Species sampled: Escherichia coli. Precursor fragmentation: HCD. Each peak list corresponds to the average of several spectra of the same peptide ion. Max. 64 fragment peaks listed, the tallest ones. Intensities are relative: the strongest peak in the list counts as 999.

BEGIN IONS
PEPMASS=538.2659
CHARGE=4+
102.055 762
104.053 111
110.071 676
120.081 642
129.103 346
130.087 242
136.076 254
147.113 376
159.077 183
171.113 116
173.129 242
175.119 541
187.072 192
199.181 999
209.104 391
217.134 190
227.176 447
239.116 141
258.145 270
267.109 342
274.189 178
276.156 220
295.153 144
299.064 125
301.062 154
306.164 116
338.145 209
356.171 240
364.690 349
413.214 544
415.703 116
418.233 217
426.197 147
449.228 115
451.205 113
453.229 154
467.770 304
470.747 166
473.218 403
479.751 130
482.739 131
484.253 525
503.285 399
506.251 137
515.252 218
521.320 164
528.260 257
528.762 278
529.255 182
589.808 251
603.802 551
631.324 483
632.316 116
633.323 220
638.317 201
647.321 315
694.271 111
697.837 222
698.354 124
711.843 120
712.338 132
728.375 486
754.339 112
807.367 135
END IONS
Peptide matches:
1. ILIGEVTVVDESEPFAHEK + a potassium ion in place of a proton (+37.956 Da) (site open)	probable, 90%
Source protein: Bifunctional aldehyde-alcohol dehydrogenase AdhE (adhE, P0A9Q7); Protein positions: 318-336
Identified fragments: 199.181 = a2, 102.055 = imm(E), 110.071 = imm(H), 120.081 = imm(F), 413.214 = y3, 484.253 = y4, 728.375 = y6, 631.324 = y5, 227.176 = b2, 147.113 = y1, 364.690 = y6 2+, 129.103 = y1-H2O, 258.145 = y2-H2O, 130.087 = y1-NH3, 356.171 = internal-FAH, 276.156 = y2, 338.145 = internal-AHE, 453.229 = internal-PFAH, 632.316 = y5 iso1